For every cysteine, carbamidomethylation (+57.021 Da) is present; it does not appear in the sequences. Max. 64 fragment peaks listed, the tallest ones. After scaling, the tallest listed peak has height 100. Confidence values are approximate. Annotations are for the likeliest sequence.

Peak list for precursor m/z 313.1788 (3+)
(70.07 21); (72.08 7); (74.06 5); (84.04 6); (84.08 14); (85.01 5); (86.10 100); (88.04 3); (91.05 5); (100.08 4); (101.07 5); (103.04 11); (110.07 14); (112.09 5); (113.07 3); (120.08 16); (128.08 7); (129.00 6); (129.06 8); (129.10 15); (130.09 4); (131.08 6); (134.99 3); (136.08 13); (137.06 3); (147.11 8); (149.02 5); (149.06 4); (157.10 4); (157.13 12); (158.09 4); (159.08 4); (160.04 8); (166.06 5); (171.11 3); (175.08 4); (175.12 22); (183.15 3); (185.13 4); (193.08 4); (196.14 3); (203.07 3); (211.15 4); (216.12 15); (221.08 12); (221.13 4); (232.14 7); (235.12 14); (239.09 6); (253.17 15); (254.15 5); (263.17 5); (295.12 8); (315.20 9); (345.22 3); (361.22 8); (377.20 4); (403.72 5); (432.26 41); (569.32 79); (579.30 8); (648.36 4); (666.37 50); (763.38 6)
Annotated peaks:
70.07,imm(P)
72.08,imm(V)
86.10,imm(L/I)
110.07,imm(H)
112.09,imm(R-17)
131.08,int(AS-28)
157.13,a2
158.09,y1-17
159.08,int(AS)
175.12,y1
185.13,b2
235.12,int(PH)
254.15,b3-18
361.22,y3
377.20,y7^2
403.72,y8-18^2
432.26,y4
569.32,y5
648.36,y6-18
666.37,y6
Candidates:
1. LASPHASVR - 0.99
PTMs: none
Chemical formula: C40H68N14O12
Theoretical neutral mass: 936.5141 Da
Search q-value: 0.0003
Source protein: Proteasome component ECM29 (ECM29, P38737)
Order not fixed by the main ion series: L1-A2, S7-V8

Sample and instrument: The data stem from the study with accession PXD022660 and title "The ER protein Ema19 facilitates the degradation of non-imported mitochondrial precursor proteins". The study covers Chlamydomonas reinhardtii and Saccharomyces cerevisiae. Recorded for this sample: material: cell lysate; medium: full medium with 2% glucose; extract: GFP-Trap co-immunoprecipitation, on-bead tryptic digest. The enzyme used for digestion was trypsin. Mass spectrometer used: Q Exactive HF. Fragment m/z values are singly charged equivalents where a charge could be assigned, and as recorded otherwise.